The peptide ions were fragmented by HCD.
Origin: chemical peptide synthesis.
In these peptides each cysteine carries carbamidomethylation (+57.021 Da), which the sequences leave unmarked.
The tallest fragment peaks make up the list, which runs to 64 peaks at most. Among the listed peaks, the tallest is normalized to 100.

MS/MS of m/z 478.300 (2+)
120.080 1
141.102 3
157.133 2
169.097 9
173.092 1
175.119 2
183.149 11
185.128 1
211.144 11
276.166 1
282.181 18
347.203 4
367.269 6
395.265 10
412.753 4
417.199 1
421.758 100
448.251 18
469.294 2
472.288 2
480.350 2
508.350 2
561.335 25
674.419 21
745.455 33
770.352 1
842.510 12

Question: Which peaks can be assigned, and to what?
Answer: y1 +R (175.12), y2 +T (276.17), y3 +A (347.20), y4 +T (448.25), y5 +L (561.34), y6 +L (674.42), y7 +A (745.46), y8 +P (842.51), y8^2 (421.76), b2 +LP (211.14), b3 +A (282.18), b4 +L (395.27), b5 +L (508.35), y8-H2O^2 (412.75), a2 (183.15), a4 (367.27), precursor-H2O^2 (469.29), int. PA-CO (141.10), int. AL-CO (157.13), int. PA (169.10), int. TA (173.09), int. AL (185.13)

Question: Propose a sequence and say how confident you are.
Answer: LPALLTATR
Estimated confidence: confident, 99%
Not ruled out: -

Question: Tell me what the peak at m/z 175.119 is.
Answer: m/z 175.119 is assigned as y1, that is, the last residue (R), charge 1+.

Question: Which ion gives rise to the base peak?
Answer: The signal at m/z 421.758 is annotated y8^2: the last 8 residues (PALLTATR), charge 2+.

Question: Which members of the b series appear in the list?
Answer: b2, b3, b4 and b5.